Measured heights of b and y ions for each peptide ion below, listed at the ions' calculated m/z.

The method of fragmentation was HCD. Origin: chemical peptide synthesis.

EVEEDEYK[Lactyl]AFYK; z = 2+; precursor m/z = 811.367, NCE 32
147.113 100 y1
229.118 58 b2
310.176 51 y2
457.245 46 y3
487.203 7 b4
528.282 65 y4
602.230 10 b5
728.398 37 y5
731.273 3 b6
891.461 42 y6
1020.504 28 y7
1135.531 70 y8
1264.573 19 y9
1393.616 41 y10

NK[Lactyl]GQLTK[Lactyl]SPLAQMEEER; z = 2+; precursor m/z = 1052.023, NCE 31
175.119 44 y1
304.162 18 y2
315.166 94 b2
372.188 34 b3
433.204 13 y3
500.246 40 b4
562.247 30 y4
613.330 18 b5
693.287 24 y5
695.338 6 y11^2
714.378 16 b6
745.861 3 y12^2
821.346 22 y6
892.383 18 y7
914.494 8 b7
1001.526 8 b8
1005.467 1 y8
1102.520 79 y9
1189.552 100 y10
1389.668 49 y11
1410.759 6 b12
1490.716 35 y12
1603.800 19 y13
1731.858 3 y14
1788.880 26 y15

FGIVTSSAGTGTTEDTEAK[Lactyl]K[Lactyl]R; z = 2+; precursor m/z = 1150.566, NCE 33
175.119 27 y1
205.097 27 b2
318.181 77 b3
375.235 26 y2
417.250 10 b4
518.297 6 b5
575.351 21 y3
646.388 40 y4
690.336 5 y11^2
769.371 5 y13^2
775.431 13 y5
876.479 88 y6
991.505 40 y7
1120.548 26 y8
1221.596 52 y9
1322.643 24 y10
1379.665 77 y11
1480.713 33 y12
1537.734 100 y13
1608.771 48 y14
1695.803 37 y15
1782.835 34 y16
1883.883 33 y17

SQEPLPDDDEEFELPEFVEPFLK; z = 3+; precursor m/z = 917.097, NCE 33
147.113 7 y1
216.098 32 b2
260.197 11 y2
345.140 24 b3
407.265 4 y3
440.252 1 y7^2
442.193 8 b4
504.318 80 y4
553.300 25 y9^2
555.277 17 b5
609.842 3 y10^2
633.361 15 y5
652.330 1 b6
732.429 15 y6
879.497 31 y7
882.384 1 b8
997.411 2 b9
1008.540 17 y8
1098.007 1 y18^2
1105.593 100 y9
1126.453 4 b10
1218.677 11 y10
1255.496 14 b11
1347.719 6 y11
1402.564 4 b12
1494.788 2 y12
1531.607 6 b13
1623.830 1 y13
1644.691 2 b14

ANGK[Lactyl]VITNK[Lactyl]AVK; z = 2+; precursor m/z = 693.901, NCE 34
147.113 28 y1
186.087 16 b2
243.109 57 b3
246.181 29 y2
317.218 8 y3
443.225 23 b4
517.334 9 y4
542.293 6 b5
631.377 16 y5
732.425 53 y6
845.509 100 y7
944.578 82 y8
1144.694 6 y9
1201.715 10 y10

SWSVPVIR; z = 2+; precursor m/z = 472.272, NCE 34
175.119 15 y1
242.666 6 y4^2
274.119 25 b2
288.203 3 y2
361.151 4 b3
387.271 2 y3
484.324 57 y4
583.393 11 y5
670.425 100 y6

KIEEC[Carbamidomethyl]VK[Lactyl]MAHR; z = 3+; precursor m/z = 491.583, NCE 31
175.119 43 y1
192.111 11 y3^2
242.186 5 b2
312.178 25 y2
357.689 17 y5^2
371.229 8 b3
383.215 52 y3
407.224 1 y6^2
480.247 1 b7^2
500.271 16 b4
514.255 100 y4
714.372 62 y5
813.440 3 y6

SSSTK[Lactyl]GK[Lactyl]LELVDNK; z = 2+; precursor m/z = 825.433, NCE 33
147.113 36 y1
175.071 15 b2
261.156 50 y2
376.183 63 y3
475.251 34 y4
563.267 7 b5
588.335 33 y5
644.361 11 y10^2
717.378 29 y6
830.462 41 y7
1030.578 20 y8
1087.599 100 y9
1287.715 22 y10
1388.763 7 y11

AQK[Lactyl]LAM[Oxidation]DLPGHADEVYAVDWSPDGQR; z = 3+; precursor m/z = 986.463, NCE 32
175.119 100 y1
200.103 30 b2
330.159 41 y6^2
360.199 65 y3
400.219 58 b3
423.199 14 y7^2
475.226 8 y4
480.247 4 b8^2
513.303 4 b4
557.284 5 b10^2
572.279 51 y5
584.340 6 b5
659.311 35 y6
661.332 4 b12^2
731.376 1 b6
761.352 25 y13^2
845.390 30 y7
846.403 56 b7
914.433 17 b16^2
949.951 7 b17^2
951.424 6 y17^2
960.417 36 y8
999.951 14 y18^2
1056.493 21 y19^2
1056.999 9 b19^2
1059.485 23 y9
1130.522 31 y10
1187.524 3 y21^2
1193.555 4 b21^2
1279.584 15 y23^2
1293.586 25 y11
1321.657 1 b12
1379.642 3 y24^2
1707.761 8 y15
1998.894 1 y18

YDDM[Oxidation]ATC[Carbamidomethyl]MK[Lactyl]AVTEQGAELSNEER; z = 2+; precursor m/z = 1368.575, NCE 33
175.119 23 y1
304.162 19 y2
394.124 14 b3
547.247 17 y4
634.279 33 y5
713.245 12 b6
747.363 31 y6
1004.464 46 y9
1132.523 35 y10
1261.566 22 y11
1362.613 100 y12
1461.682 56 y13
1532.719 57 y14
1732.835 29 y15

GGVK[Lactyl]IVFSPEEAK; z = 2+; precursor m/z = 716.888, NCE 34
115.050 1 b2
147.113 12 y1
214.119 22 b3
218.150 16 y2
347.193 11 y3
414.235 52 b4
476.235 3 y4
527.319 14 b5
573.288 78 y5
610.332 3 y10^2
626.387 3 b6
660.320 53 y6
807.388 69 y7
906.457 100 y8
1019.541 60 y9
1219.657 12 y10

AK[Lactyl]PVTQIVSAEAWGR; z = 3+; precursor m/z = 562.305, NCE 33
175.119 24 y1
232.140 11 y2
245.132 5 y4^2
272.160 26 b2
349.198 3 b6^2
418.220 14 y3
468.282 9 b4
489.257 27 y4
618.299 24 y5
689.337 25 y6
697.388 24 b6
776.369 100 y7
810.472 11 b7
875.437 35 y8
988.521 9 y9
1217.627 5 y11

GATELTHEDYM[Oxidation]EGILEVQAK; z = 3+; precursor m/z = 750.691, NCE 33
129.066 11 b2
147.113 16 y1
218.150 22 y2
230.114 15 b3
346.208 27 y3
359.156 8 b4
445.277 42 y4
472.240 4 b5
559.243 5 b10^2
567.297 3 y10^2
573.288 2 b6
574.320 40 y5
632.761 5 b11^2
687.404 100 y6
697.282 4 b12^2
710.347 5 b7
725.793 8 b13^2
800.488 23 y7
839.389 11 b8
839.393 11 y14^2
857.509 47 y8
889.917 2 y15^2
946.459 4 y16^2
954.416 43 b9
986.552 26 y9
1010.980 3 y17^2
1061.504 3 y18^2
1117.480 34 b10
1264.515 10 b11
1393.558 5 b12
1450.579 16 b13